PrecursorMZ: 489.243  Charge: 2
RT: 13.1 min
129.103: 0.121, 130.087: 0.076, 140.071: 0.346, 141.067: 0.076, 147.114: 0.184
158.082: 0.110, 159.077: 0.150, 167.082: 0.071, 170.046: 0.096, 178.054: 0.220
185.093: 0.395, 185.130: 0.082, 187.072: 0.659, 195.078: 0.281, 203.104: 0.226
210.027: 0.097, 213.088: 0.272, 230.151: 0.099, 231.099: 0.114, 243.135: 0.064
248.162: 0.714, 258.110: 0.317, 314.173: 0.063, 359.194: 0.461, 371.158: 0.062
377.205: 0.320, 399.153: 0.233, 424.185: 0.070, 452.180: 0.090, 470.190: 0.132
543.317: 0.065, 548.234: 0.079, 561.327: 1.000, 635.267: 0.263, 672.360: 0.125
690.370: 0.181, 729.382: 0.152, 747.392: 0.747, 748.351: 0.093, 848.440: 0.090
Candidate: ETGEALETK - high, 99%
Mods: none | Molecular formula: C40H68N10O18 | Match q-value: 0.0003 | Measured neutral mass: 976.471 Da | Order not fixed by the main ion series: A5-L6
Explained peaks: 561.327 y5, 747.392 y7, 248.162 y2, 187.072 internal GE, 359.194 y3-H2O, 377.205 y3, 258.110 internal GEA, 213.088 b2-H2O, 399.153 b4-H2O, 203.104 a2, 147.114 y1, 690.370 y6, 729.382 y7-H2O, 159.077 internal TG, 470.190 b5-H2O, 672.360 y6-H2O, 129.103 y1-H2O, 231.099 b2, 230.151 y2-H2O, 848.440 y8, 185.130 internal AL, 141.067 internal TG-H2O, 130.087 y1-NH3, 543.317 y5-H2O, 243.135 internal LE, 314.173 internal EAL

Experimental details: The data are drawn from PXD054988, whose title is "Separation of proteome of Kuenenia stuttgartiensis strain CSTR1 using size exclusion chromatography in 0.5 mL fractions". Source organism: Candidatus Kuenenia stuttgartensis. The protease here was trypsin. MS instrument: Orbitrap Fusion | fragmentation: HCD.